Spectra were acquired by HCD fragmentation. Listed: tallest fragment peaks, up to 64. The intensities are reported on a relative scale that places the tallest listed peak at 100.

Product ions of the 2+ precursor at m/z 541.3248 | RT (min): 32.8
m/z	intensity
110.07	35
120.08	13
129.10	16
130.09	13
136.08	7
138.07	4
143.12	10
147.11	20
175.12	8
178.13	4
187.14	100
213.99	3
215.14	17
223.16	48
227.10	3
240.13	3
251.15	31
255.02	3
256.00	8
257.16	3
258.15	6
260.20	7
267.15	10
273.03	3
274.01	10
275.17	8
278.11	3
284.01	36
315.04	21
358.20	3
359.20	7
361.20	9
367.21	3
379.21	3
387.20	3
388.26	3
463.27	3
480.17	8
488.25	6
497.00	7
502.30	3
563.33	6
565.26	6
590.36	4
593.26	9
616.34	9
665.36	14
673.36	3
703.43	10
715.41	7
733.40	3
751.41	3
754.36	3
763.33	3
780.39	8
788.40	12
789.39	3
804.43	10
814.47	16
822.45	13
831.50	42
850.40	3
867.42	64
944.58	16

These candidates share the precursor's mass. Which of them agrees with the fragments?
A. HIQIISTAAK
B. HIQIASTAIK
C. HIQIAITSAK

B: HIQIASTAIK.

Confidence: very high, 99%
Marked peaks:
223.16 → a2
831.50 → y8
110.07 → H immonium
251.15 → b2
147.11 → y1
814.47 → y8-NH3
944.58 → y9
129.10 → y1-H2O
130.09 → y1-NH3
822.45 → b8
703.43 → y7
361.20 → b3-H2O
260.20 → y2
563.33 → b5
590.36 → y6
733.40 → b7-H2O
367.21 → b7-H2O++
751.41 → b7
379.21 → b3